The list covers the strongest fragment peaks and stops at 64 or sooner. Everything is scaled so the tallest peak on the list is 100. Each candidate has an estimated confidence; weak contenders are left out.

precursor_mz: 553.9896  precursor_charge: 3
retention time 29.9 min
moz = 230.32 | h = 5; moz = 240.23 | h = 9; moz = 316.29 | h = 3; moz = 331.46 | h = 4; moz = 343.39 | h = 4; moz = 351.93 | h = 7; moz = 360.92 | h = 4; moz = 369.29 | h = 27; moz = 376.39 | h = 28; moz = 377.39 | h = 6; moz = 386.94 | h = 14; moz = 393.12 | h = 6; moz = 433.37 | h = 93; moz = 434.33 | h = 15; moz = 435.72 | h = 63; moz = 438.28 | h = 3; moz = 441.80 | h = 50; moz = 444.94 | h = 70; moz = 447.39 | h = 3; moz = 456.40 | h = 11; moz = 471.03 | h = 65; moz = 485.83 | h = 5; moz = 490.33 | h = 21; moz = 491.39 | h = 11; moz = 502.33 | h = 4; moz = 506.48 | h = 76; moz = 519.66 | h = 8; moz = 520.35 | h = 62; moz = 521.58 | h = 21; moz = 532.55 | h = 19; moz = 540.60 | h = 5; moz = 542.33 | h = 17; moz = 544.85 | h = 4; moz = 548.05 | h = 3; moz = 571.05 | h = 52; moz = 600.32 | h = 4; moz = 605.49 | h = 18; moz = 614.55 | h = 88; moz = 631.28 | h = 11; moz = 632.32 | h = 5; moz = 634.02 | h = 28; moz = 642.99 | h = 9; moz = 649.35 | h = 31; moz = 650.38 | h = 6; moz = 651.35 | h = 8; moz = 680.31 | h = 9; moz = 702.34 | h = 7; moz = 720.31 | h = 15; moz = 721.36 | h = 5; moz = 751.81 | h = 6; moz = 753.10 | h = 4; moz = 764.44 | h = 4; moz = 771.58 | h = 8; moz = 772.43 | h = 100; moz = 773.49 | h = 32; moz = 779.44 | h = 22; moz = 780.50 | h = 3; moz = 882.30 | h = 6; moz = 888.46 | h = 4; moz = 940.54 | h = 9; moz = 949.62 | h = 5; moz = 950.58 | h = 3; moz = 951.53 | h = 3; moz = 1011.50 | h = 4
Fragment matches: y1 +K(tmt) = 376.39; y2 +G = 433.37; y3 +S = 520.35; y4 +E = 649.35; y5 +A = 720.31; y7 +PA = 888.46; y7++ = 444.94; b1 +(tmt)-L = 343.39; b2 +F = 490.33; b5 +PGQ = 772.43; b6++ +P = 435.72; b7 +A = 940.54; b7++ = 471.03; b8 +A = 1011.50; b8++ = 506.48; b9++ +E = 571.05; b10++ +S = 614.55; b11++ +G = 642.99; y3-H2O = 502.33; y4-H2O = 631.28; y5-H2O = 702.34; b10-H2O++ = 605.49; b11-H2O++ = 634.02; y1 13C = 377.39; y2 13C = 434.33; y5 13C = 721.36; b5 13C = 773.49
Peptide call: (tmt)-LFPGQPAAESGK(tmt) (confidence 0.99)
PTMs: a TMT 6/10/11-plex tag on the N-terminus and a TMT 6/10/11-plex tag on K12
Theoretical neutral mass: 1658.9398 Da
Backbone bonds with an ion: 9 of 11
Neutral mass: 1658.947 Da

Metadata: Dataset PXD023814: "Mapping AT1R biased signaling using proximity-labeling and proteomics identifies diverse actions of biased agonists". The sample was prepared from Homo sapiens. Sample conditions: material: cells (streptavidin-enriched proximity-labeled proteins); genotype: doxycycline-inducible AT1R-APEX overexpression; extract: biotin-streptavidin enrichment; method: TMT multiplexed labeling, Orbitrap. Proteins were proteolysed with trypsin. Method used for fragmentation: CID. Low-resolution MS/MS; allow 0.5 m/z on fragment masses.